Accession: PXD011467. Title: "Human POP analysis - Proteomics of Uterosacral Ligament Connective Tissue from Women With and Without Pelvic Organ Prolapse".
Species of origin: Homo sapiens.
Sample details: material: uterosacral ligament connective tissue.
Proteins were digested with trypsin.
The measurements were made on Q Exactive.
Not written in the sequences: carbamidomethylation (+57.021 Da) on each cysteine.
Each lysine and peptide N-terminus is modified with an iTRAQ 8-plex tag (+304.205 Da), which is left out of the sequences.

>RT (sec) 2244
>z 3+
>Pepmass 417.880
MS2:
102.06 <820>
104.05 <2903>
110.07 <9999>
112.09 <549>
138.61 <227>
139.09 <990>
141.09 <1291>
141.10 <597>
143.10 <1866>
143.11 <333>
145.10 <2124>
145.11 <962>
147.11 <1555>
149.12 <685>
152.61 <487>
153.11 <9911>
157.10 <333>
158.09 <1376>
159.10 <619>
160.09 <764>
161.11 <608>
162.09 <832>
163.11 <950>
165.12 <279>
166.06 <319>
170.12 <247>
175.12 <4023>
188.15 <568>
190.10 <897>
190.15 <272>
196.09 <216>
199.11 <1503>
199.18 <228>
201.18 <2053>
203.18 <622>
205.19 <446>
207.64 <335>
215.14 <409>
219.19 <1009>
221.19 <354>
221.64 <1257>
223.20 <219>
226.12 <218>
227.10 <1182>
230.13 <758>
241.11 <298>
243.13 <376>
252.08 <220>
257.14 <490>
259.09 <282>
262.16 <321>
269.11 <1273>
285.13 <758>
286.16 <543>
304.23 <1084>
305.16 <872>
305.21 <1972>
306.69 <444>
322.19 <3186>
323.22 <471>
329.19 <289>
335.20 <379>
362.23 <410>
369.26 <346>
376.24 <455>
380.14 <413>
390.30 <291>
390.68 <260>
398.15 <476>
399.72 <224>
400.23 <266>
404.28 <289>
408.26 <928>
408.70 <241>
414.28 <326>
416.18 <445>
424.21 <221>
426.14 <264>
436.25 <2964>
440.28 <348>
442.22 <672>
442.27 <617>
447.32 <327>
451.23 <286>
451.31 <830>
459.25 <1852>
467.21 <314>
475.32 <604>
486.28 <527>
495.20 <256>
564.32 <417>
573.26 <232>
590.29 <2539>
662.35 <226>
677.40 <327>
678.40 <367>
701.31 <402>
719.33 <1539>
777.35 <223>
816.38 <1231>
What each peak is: 175.12 is y1, 322.19 is y2, 459.25 is y3, 230.13 is y3^2, 590.29 is y4, 719.33 is y5, 816.38 is y6, 408.70 is y6^2, 436.25 is b1, 662.35 is b3, 158.09 is y1-NH3, 305.16 is y2-NH3, 442.22 is y3-NH3, 573.26 is y4-NH3, 701.31 is y5-H2O, 408.26 is a1, 380.14 is internal EMH-H2O, 398.15 is internal EMH, 416.18 is internal MHF, 495.20 is internal PEMH, 102.06 is imm E, 104.05 is imm M, 110.07 is imm H, 112.09 is imm R-NH3, 305.21 is cleaved tag
Call: MPEMHFR
Estimated probability: 99%
Elemental formula: C48[13C]7H86N15[15N]O13S2; Monoisotopic mass: 1250.6207 Da; Bonds covered: 6 of 6; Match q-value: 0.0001; Source protein: Neuroblast differentiation-associated protein AHNAK (AHNAK, Q09666); Residues: 1057-1063; Species: Homo sapiens; Neutral mass: 1250.618 Da; Order not fixed by the main ion series: none